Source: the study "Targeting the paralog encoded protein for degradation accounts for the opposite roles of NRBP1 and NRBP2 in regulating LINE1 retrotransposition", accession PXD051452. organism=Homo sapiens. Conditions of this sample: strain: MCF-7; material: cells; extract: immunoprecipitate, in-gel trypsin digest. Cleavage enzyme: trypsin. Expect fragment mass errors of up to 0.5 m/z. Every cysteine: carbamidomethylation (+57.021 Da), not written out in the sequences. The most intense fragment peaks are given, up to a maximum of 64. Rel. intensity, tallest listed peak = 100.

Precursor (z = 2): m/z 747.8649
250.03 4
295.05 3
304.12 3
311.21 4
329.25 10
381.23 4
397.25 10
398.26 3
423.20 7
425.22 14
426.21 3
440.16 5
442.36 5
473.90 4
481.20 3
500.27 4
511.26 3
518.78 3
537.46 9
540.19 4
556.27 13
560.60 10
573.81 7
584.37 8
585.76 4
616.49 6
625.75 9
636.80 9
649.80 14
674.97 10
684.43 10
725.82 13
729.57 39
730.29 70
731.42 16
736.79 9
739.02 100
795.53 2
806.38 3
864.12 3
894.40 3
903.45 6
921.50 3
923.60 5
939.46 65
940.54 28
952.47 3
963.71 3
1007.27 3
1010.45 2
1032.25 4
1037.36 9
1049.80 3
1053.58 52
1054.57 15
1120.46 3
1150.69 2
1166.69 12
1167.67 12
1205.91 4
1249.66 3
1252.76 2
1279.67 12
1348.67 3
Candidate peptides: {"QSIINPDW(kyn)NFEK": "probable"}
Share of listed intensity explained: 45%
Backbone bonds with an ion: 6 of 11
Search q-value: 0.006
Protein: Vesicle-fusing ATPase (NSF, P46459)
Location: 206-217
Observed mass: 1493.715 Da
Residues whose order the peaks leave open: Q1-S2, P6-W8, F10-K12
Peak assignments: b3-H2O (311.21) | b3 (329.25) | y3 (423.20) | b4-NH3 (425.22) | b4-NH3 isotope (426.21) | b4 (442.36) | y4 (537.46) | b5 (556.27) | y11-H2O(2+) (674.97) | prec-H2O(2+) (739.02) | y7-H2O (921.50) | y7 (939.46) | y8 (1053.58) | y9 (1166.69) | y10 (1279.67)